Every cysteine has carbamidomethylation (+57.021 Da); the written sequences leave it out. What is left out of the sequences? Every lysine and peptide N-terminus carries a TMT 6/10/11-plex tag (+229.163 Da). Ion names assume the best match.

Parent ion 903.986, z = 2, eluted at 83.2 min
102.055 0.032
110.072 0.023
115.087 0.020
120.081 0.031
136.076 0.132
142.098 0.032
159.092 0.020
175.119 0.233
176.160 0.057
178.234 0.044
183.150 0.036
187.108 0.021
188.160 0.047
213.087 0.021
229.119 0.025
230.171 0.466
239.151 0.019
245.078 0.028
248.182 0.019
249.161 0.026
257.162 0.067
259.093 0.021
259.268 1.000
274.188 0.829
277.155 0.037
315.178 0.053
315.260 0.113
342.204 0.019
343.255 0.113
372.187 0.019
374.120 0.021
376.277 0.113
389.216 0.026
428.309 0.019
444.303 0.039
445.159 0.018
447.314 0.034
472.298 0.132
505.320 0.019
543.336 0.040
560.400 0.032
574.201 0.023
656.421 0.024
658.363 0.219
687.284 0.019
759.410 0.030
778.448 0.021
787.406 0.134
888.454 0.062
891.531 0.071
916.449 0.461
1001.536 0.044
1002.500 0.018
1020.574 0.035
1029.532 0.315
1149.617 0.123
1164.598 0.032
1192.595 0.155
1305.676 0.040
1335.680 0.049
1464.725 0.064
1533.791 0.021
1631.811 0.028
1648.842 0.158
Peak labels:
175.119,y1
274.188,y2
389.216,y3
778.448,y6
891.531,y7
1020.574,y8
1149.617,y9
1335.680,y11
1464.725,y12
343.255,b1
472.298,b2
543.336,b3
658.363,b4
787.406,b5
916.449,b6
1029.532,b7
1192.595,b8
1305.676,b9
1533.791,b11
257.162,y2-NH3
372.187,y3-NH3
315.260,a1
444.303,a2
759.410,a5
888.454,a6
1001.536,a7
1164.598,a8
229.119,int ID
245.078,int DE
249.161,int LY-CO
259.093,int EE
277.155,int LY
342.204,int LID
374.120,int DEE
445.159,int EADE
102.055,imm. E
136.076,imm. Y
230.171,tag ion
Candidates:
1. IEADEELYLIDVR, 99%
Calculated monoisotopic mass: 1805.9614 Da; Intensity explained: 69%; Cleavages seen: 12 of 12; Measured neutral mass: 1805.957 Da

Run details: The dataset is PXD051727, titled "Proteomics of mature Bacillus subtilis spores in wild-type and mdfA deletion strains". The sample originates from Bacillus subtilis PY79. Sample conditions: strain: PY79; material: mature spores; extract: high pH reversed-phase peptide fraction; fraction: 1. The digest was prepared with trypsin. Acquisition instrument: Orbitrap Fusion.